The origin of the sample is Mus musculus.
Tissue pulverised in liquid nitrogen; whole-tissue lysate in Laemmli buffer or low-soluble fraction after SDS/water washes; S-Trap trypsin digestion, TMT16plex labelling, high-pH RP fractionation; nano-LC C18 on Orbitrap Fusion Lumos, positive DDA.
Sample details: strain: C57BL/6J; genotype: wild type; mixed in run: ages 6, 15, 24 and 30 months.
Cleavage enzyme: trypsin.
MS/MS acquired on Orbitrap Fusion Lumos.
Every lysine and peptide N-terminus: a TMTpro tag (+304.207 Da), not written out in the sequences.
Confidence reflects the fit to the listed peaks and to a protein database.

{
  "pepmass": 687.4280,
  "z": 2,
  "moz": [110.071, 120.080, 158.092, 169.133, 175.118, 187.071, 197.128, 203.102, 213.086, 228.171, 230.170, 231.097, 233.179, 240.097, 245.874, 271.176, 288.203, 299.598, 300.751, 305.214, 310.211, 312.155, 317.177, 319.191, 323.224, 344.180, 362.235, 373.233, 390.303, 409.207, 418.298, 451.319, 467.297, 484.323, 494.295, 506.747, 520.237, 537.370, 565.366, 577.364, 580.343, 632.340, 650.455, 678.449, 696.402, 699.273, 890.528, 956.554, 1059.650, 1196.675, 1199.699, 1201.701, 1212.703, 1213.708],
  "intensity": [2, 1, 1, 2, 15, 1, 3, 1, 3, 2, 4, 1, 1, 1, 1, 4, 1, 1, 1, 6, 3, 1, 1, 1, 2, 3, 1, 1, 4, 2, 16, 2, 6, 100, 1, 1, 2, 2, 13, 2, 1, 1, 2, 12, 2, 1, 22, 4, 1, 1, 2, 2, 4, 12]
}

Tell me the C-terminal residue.
Arginine [R].

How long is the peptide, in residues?
A total of 9 residues.

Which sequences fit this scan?
LFLPDPVLR, 0.99

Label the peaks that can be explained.
imm. F at 120.080, y1-NH3 at 158.092, int. PV-CO at 169.133, y1 at 175.118, int. PV at 197.128, int. PD at 213.086, y2-NH3 at 271.176, y2 at 288.203, tag ion at 305.214, int. PVL at 310.211, int. DPV at 312.155, a1 at 390.303, int. PDPV at 409.207, b1 at 418.298, y4-NH3 at 467.297, y4 at 484.323, a2 at 537.370, b2 at 565.366, a3 at 650.455, b3 at 678.449, y6 at 696.402, b5 at 890.528, y8 at 956.554